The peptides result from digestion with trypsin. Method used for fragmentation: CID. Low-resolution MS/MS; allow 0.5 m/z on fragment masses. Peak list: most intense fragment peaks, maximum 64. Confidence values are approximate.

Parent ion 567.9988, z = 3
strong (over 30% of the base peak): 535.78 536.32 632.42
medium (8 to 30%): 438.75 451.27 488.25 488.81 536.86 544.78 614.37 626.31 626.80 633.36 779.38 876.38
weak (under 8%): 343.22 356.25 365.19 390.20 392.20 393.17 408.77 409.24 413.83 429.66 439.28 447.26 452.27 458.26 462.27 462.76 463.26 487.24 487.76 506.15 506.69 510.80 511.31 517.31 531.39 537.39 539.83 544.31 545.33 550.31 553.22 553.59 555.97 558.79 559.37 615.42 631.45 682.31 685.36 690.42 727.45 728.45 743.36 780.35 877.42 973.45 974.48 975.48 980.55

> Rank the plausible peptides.
(+304.21)-LITPPPPPPSPER
Est. probability: 0.99

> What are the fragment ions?
438.75 is y8^2; 488.25 is y4; 531.39 is b2; 535.78 is y10^2; 614.37 is b3-18; 615.42 is b3-18 M+1; 632.42 is b3; 633.36 is b3 M+1; 682.31 is y6; 779.38 is y7; 780.35 is y7 M+1; 876.38 is y8; 877.42 is y8 M+1; 973.45 is y9; 974.48 is y9 M+1

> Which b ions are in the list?
b2 and b3.